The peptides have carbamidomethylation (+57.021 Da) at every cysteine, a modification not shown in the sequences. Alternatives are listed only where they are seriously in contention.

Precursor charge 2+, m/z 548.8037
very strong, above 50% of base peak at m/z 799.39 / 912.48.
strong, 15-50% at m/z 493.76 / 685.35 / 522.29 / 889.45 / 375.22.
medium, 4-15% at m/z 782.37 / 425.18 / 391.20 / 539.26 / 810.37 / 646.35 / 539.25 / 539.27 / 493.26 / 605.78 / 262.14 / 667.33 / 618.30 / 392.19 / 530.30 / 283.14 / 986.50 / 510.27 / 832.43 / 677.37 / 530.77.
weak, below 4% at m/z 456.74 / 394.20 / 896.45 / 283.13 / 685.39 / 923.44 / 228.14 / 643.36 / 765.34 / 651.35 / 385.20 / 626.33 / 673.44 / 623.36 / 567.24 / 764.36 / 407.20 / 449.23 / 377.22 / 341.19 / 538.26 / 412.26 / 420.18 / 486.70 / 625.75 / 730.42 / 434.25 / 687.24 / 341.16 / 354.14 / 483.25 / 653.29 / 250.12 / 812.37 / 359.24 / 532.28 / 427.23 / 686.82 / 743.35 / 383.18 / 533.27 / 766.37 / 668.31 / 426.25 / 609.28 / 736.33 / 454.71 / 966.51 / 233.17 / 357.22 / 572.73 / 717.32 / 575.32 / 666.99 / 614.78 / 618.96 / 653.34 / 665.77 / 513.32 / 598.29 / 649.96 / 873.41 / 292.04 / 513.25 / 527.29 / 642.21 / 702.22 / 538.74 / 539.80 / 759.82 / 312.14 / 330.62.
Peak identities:
ion	m/z
y2	262.14
y3-H2O	357.22
y3	375.22
y6-H2O++	391.20
int NYF	425.18
y7++	456.74
y4	522.29
int YFLD	539.25
p-H2O++	539.80
b5	575.32
y5	685.35
y6-NH3	782.37
y6	799.39
y7	912.48
Putative peptide: ALINYFLDK
Confidence: likely
Other candidates: ALINYFIDK, unlikely
Leucine and isoleucine cannot be told apart here.

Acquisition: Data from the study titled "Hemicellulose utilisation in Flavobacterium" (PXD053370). The specimen is from Flavobacterium sp. F52. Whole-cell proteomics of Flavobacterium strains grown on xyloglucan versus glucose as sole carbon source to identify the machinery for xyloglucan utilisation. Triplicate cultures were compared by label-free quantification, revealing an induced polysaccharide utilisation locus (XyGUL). Experimental condition: material: whole cells; medium: minimal A medium with glucose. The peptides come from proteins digested with trypsin. MS instrument: Orbitrap Fusion.